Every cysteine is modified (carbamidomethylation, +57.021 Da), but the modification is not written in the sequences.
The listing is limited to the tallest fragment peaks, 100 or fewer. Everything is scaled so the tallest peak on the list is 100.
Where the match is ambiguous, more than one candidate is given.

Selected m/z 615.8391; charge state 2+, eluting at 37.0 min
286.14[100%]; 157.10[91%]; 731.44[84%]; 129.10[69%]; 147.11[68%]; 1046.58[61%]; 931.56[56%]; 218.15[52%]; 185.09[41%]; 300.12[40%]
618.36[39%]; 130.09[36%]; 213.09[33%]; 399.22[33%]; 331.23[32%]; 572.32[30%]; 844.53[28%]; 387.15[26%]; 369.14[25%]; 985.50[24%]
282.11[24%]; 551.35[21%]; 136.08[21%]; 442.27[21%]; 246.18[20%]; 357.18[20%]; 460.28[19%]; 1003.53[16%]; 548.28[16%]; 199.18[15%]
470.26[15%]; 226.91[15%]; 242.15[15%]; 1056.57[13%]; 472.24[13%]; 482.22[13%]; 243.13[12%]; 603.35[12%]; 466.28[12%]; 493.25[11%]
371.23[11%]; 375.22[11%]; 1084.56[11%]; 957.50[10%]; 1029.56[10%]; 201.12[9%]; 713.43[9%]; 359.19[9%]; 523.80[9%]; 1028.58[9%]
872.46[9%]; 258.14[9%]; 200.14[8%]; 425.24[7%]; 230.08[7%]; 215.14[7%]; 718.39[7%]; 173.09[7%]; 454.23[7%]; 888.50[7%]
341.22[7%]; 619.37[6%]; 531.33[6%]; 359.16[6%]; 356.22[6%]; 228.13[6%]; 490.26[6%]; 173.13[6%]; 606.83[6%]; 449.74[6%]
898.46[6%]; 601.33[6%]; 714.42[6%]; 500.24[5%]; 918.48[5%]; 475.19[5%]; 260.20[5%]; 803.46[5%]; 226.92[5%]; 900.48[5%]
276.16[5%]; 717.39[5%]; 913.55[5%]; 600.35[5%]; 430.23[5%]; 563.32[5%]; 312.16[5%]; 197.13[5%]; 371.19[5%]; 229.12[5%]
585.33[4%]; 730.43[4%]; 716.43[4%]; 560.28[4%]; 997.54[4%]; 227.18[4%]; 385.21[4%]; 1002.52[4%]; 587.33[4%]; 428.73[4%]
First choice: SPDSILSREVK
ID confidence: 99%
PTMs: none | Molecular formula: C52H91N15O19 | Calculated mass: 1229.6616 Da | Mass error: +1.7 ppm | Intensity explained: 61% | Bonds covered: 10 of 10 | Cleavage: one end was not made by the enzyme | Order not shown by the fragments: none
Peak labels:
147.11,y1
246.18,y2
375.22,y3
531.33,y4
618.36,y5
731.44,y6
844.53,y7
931.56,y8
466.28,y8^2+
1046.58,y9
523.80,y9^2+
572.32,y10^2+
185.09,b2
300.12,b3
387.15,b4
500.24,b5
428.73,b8^2+
985.50,b9
493.25,b9^2+
1084.56,b10
129.10,y1-H2O
130.09,y1-NH3
600.35,y5-H2O
601.33,y5-NH3
713.43,y6-H2O
714.42,y6-NH3
913.55,y8-H2O
1028.58,y9-H2O
1029.56,y9-NH3
563.32,y10-H2O^2+
282.11,b3-H2O
369.14,b4-H2O
482.22,b5-H2O
157.10,a2
359.16,a4
472.24,a5
957.50,a9
1056.57,a10
606.83,prec-H2O^2+
173.13,internal SI-CO
199.18,internal IL-CO
201.12,internal SI
213.09,internal PD
227.18,internal IL
229.12,internal EV

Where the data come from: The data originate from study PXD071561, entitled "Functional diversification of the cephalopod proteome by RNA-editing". Organism(s): Doryteuthis pealeii. Multi-protease digestion; acetyl-lysine, ADP-ribosylation remnant (snake venom phosphodiesterase) and ubiquitin remnant enrichments with matching abundance runs; LC-MS/MS on an Orbitrap Exploris 480. The protease used was trypsin. Fragmentation: HCD; instrument: Orbitrap Exploris 480.